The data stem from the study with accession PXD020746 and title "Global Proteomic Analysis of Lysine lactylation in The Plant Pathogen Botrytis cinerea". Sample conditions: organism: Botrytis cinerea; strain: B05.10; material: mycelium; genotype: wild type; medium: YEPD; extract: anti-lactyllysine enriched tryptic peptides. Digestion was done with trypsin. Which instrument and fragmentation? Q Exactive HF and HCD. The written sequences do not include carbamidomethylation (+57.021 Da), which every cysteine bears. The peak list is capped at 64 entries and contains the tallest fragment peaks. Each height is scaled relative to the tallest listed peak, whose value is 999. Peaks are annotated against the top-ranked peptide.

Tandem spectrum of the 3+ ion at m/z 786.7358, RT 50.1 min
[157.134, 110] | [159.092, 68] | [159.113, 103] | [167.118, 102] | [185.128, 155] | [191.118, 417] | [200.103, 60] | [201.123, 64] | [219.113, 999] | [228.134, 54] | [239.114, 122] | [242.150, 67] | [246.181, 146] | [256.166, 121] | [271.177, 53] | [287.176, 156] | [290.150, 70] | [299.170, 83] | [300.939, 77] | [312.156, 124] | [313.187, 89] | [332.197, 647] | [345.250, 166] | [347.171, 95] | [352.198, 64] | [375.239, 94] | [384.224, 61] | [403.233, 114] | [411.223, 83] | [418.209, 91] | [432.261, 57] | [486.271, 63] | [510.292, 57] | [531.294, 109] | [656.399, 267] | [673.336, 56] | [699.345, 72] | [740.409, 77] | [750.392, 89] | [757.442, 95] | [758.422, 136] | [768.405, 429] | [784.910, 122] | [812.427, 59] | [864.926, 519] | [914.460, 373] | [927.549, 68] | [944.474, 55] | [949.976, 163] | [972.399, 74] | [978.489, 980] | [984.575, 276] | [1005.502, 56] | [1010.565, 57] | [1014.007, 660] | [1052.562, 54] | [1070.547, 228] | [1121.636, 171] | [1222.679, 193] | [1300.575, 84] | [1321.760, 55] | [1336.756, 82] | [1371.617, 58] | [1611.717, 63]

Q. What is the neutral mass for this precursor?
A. Neutral mass: 2357.186 Da; formula: (m/z − 1.00728) × 3.

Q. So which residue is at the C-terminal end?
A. Lysine, symbol K.

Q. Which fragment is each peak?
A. int AL-CO = 157.13 | int AL = 185.13 | a(2) = 191.12 | int AGA = 200.10 | int VT = 201.12 | b(2) = 219.11 | int GAV = 228.13 | int TH = 239.11 | int LAG = 242.15 | y(2) = 246.18 | int ALA = 256.17 | int AGAV = 299.17 | int PVD = 312.16 | int ALAG = 313.19 | b(3) = 332.20 | y(3) = 345.25 | a(4) = 375.24 | b(4) = 403.23 | int PVDV = 411.22 | int PVDVV = 510.29 | b(6) = 531.29 | y(6) = 656.40 | y(7) = 757.44 | y(15)^2 = 784.91 | y(16)^2 = 864.93 | y(17)^2 = 914.46 | y(9) = 927.55 | b(19)^2 = 949.98 | y(19)^2 = 978.49 | y(10) = 984.58 | y(20)-NH3^2 = 1005.50 | y(20)^2 = 1014.01 | y(21)^2 = 1070.55 | y(11) = 1121.64 | y(12) = 1222.68 | y(13) = 1321.76

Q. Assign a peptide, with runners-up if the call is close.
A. FALAGAVCCSVTHGGLTPVDVVK (99%)